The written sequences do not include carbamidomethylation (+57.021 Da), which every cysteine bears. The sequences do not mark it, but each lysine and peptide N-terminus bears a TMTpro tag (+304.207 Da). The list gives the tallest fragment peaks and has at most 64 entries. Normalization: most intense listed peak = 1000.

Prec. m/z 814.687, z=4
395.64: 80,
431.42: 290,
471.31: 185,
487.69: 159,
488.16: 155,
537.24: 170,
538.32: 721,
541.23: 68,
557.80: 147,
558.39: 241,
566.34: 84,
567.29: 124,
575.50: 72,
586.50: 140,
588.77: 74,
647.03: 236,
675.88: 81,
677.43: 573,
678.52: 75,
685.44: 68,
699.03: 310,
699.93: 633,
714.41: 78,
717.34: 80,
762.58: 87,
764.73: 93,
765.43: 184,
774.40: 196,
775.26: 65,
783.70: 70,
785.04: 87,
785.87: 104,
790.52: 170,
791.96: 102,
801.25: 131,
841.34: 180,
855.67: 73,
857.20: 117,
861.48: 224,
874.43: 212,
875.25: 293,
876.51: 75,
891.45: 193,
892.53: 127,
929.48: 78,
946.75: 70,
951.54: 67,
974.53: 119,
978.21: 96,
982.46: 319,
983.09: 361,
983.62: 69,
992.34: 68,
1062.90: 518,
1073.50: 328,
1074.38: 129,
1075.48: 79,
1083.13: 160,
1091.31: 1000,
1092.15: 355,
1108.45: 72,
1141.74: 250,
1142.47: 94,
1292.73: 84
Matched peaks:
* 471.31 = y4
* 537.24 = y10^2
* 538.32 = b8^2
* 677.43 = b4
* 678.52 = b4+i
* 717.34 = y6
* 774.40 = y7
* 775.26 = y7+i
* 790.52 = b5
* 857.20 = b14^2
* 861.48 = b6
* 876.51 = y16-H2O^2
* 982.46 = y18^2
* 1062.90 = y19^2
* 1073.50 = y10
* 1074.38 = y10+i
* 1091.31 = y20^2
* 1141.74 = y21^2
* 1292.73 = b10
Plausible peptides:
* LSTAIALTGCPPLLLLDEPTTGMDPQAR - 90%
Calculated mass: 3254.7215 Da
Share of listed intensity explained: 44%
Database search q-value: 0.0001
From protein: Retinal-specific phospholipid-transporting ATPase ABCA4 (Abca4, O35600)
Residues: 2078-2105
Species: Mus musculus
Residues whose order the peaks leave open: L1-A4, P11-L14, L15-E18, P19-T21, M23-D24, P25-R28

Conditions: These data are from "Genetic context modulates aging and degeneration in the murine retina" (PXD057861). Species of origin: Mus musculus. The sample: material: retina; mixed conditions: nine mouse strains at 4, 12 and 18 months, both sexes, plus pooled carrier channel. The protease used was trypsin. Which instrument and fragmentation? Orbitrap Eclipse and CID. Low-resolution MS/MS; allow 0.5 m/z on fragment masses.